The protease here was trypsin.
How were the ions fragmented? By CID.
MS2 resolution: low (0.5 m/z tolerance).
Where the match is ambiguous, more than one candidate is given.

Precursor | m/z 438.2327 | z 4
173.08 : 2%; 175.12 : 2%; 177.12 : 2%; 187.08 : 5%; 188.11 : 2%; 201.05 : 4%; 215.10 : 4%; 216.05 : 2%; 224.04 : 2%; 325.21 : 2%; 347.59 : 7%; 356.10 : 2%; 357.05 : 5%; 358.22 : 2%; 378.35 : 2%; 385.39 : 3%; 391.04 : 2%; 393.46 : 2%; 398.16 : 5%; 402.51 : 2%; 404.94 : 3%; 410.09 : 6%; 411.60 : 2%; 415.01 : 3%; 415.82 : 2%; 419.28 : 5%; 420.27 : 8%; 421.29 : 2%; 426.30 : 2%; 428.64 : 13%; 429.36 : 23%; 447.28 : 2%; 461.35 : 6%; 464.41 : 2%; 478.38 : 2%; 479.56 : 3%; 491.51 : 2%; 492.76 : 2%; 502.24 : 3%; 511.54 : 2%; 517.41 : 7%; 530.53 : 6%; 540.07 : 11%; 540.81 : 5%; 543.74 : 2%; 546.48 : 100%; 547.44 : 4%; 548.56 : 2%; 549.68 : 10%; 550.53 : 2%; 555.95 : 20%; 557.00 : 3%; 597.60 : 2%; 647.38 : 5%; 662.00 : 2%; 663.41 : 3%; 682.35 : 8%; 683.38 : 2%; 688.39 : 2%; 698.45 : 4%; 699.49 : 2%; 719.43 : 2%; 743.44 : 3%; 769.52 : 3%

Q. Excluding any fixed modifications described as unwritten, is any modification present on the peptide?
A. No, none to report.

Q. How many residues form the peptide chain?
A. Its length is 15 residues.

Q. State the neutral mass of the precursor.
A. That works out to 1748.902 Da: (m/z − 1.00728) × 4.

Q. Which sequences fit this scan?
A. LSNLEKHVFGSKLYD
Certainty: very high, 99%

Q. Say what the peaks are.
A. 173.08: a2; 201.05: b2; 461.35: b8++; 540.07: b14+++ or b5-NH3; 546.48: y14+++; 682.35: y6; 683.38: y6 13C

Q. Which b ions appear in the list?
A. b2 and b8.